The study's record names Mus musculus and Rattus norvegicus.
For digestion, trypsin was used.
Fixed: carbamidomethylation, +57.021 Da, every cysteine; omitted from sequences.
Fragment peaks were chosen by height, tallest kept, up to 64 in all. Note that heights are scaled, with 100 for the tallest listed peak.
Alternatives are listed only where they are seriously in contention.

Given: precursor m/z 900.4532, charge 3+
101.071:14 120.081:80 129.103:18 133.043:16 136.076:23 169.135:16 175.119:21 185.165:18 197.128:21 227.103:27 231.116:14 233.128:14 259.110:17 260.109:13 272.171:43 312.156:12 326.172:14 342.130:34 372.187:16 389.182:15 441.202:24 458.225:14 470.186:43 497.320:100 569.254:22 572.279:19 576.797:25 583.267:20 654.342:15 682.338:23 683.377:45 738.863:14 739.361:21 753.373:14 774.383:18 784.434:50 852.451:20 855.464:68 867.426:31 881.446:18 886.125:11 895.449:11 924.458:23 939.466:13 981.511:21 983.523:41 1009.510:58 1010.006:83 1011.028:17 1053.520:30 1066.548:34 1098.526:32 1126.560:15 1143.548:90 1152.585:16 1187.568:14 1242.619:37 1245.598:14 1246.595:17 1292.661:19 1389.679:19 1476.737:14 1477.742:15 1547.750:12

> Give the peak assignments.
ion	m/z
y1 +R	175.12
y2 +P	272.17
y4 +PK	497.32
y6 +GE	683.38
y7 +T	784.43
y8 +A	855.46
y9 +Q	983.52
y10 +C	1143.55
y10²⁺	572.28
y11 +V	1242.62
y12 +F	1389.68
y13 +S	1476.74
y13²⁺	738.86
y14 +A	1547.75
y14²⁺	774.38
y18²⁺	924.46
y20²⁺ +GL	1009.51
y25³⁺	867.43
b2 +VP	197.13
b3 +E	326.17
b4 +D	441.20
b5 +Q	569.25
b6 +I	682.34
b7 +G	739.36
b8 +L	852.45
b9 +S	939.47
b11 +GG	1053.52
b12 +V	1152.59
b14-H2O	1292.66
a2	169.14
a6	654.34
int. PE	227.10
int. PED	342.13
int. PEDQ	470.19
int. PEDQI	583.27
imm. Q	101.07
imm. F	120.08
imm. C(cam)	133.04
y20²⁺ M+1	1010.01
y13 M+1	1477.74

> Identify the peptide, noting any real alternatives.
- VPEDQIGLSGGVASFVCQATGEPKPR [95%]